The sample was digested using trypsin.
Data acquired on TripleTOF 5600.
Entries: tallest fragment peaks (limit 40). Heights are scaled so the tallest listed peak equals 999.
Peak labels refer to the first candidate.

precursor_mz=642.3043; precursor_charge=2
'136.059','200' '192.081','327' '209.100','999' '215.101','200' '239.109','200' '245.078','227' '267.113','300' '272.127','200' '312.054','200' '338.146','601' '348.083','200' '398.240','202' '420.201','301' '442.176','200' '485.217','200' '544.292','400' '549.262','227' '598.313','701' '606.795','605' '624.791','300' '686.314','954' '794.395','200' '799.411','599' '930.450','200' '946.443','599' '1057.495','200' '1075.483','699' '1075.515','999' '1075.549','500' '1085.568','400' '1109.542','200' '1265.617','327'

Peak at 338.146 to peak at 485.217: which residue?
For a gap of 147.071, the match is phenylalanine (F), with residue mass 147.068.

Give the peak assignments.
420.20 [y3 +MNR], 686.31 [y5 +HE], 946.44 [y7 +FL], 1075.48 [y8 +E], 606.80 [y9^2 +H], 209.10 [b2 +AH], 338.15 [b3 +E], 485.22 [b4 +F], 1057.50 [y8-H2O]

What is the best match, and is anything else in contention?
{"AHEFLHEMNR": "near certain"}

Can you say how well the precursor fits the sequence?
We calculate m/z 642.3011, so the error is +4.9 ppm.

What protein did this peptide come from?
Trehalose-6-phosphate hydrolase (treC, P28904), residues 229 to 238.